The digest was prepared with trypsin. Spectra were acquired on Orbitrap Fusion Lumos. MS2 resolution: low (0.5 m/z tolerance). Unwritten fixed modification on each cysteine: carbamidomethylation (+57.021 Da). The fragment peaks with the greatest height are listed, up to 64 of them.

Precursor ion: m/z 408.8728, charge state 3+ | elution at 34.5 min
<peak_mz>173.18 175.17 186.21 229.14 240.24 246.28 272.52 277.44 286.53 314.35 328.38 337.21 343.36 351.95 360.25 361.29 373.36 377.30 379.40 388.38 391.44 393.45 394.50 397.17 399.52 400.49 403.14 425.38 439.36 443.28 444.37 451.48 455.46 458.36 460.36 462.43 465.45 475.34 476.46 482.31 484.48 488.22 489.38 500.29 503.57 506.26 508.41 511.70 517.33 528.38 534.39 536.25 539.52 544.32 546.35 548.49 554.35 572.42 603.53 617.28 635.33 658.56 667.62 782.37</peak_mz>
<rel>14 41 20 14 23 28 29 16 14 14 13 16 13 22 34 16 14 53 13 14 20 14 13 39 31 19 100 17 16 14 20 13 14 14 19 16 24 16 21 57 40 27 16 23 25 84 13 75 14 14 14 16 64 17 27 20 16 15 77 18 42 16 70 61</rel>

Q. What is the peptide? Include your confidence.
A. EKGKFEEMAR (near certain)

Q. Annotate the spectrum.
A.
403.14 parent-18^3+
506.26 y4
782.37 y6
377.30 y3
635.33 y5
175.17 y1
484.48 y8^2+
360.25 b6^2+
246.28 y2
488.22 y4-18
548.49 y9^2+
229.14 y2-17
443.28 b4

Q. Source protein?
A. High mobility group protein B1 (HMGB1, A0A6J0T6K3), residues 56 to 65.

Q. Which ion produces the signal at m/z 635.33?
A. The ion y5 accounts for m/z 635.33: the last 5 residues (EEMAR), charge 1+.